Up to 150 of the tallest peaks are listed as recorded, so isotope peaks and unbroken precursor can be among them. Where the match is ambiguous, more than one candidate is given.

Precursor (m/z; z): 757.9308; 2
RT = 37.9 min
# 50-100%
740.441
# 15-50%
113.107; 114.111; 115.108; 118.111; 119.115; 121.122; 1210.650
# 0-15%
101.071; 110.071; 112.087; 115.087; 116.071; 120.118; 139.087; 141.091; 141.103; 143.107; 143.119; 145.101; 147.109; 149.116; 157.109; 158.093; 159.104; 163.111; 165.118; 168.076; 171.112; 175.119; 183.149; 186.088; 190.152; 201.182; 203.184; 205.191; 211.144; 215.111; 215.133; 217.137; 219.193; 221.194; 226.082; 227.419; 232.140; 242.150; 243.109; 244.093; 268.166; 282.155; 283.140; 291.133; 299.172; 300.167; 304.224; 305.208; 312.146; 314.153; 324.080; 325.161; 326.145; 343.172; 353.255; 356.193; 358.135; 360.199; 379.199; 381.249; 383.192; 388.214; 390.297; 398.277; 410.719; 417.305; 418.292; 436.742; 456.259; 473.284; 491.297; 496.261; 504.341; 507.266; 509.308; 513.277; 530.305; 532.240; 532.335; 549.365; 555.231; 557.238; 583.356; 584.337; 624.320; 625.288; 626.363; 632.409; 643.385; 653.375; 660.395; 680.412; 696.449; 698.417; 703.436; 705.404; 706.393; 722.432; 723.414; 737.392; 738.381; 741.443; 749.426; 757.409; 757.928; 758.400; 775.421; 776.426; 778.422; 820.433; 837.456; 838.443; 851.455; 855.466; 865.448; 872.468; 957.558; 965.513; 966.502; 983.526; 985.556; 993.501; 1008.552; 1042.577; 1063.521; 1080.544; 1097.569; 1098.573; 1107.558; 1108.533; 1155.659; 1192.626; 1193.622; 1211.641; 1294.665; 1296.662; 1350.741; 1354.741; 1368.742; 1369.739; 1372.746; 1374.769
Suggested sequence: (itraq8)-INQDPLGIQGR
Conf.: 0.99
Close rivals: none
Modified residues: an iTRAQ 8-plex tag on the N-terminus | Chemical formula: C58[13C]7H111N20[15N]O20 | Calculated mass: 1513.8519 Da | Error: -3.2 ppm | Intensity explained: 74% | Backbone bonds with an ion: 10 of 10 | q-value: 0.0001 | Neutral mass: 1513.847 Da | Order not fixed by the main ion series: none
Labelled peaks: 101.071: Q immonium, 112.087: R-NH3 immonium, 113.107: reporter ion, 114.111: reporter ion, 115.108: reporter ion, 118.111: reporter ion, 119.115: reporter ion, 120.118: reporter ion, 121.122: reporter ion, 143.119: LG-CO internal, 157.109: y1-H2O+, 158.093: y1-NH3+, 171.112: LG internal, 175.119: y1+, 183.149: PL-CO internal, 186.088: QG internal, 211.144: PL internal, 215.111: y2-NH3+, 232.140: y2+, 242.150: IQ internal, 243.109: NQ internal, 244.093: QD internal, 268.166: PLG internal, 299.172: GIQ internal, 343.172: y3-NH3+, 356.193: GIQG internal, 358.135: NQD internal, 360.199: y3+, 381.249: PLGI internal, 383.192: DPLG internal, 390.297: a1+, 418.292: b1+, 456.259: y4-NH3+, 473.284: y4+, 504.341: a2+, 509.308: PLGIQ internal, 513.277: y5-NH3+, 530.305: y5+, 532.335: b2+, 626.363: y6-NH3+, 632.409: a3+, 643.385: y6+, 660.395: b3+, 723.414: y7-NH3+, 740.441: y7+, 741.443: y7+ isotope, 749.426: prec-NH3++, 757.928: prec++, 775.421: b4+, 776.426: b4+ isotope, 837.456: y8-H2O+, 838.443: y8-NH3+, 855.466: y8+, 872.468: b5+, 965.513: y9-H2O+, 966.502: y9-NH3+, 983.526: y9+, 985.556: b6+, 1042.577: b7+, 1080.544: y10-NH3+, 1097.569: y10+, 1098.573: y10+ isotope, 1155.659: b8+

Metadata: The origin of the sample is Capra hircus. Sample details: strain: Anhui white goat; material: ovary; itraq mix: prepubertal and pubertal ovaries. Proteolytic enzyme: trypsin. The mass spectrometer used for acquisition was Q Exactive HF.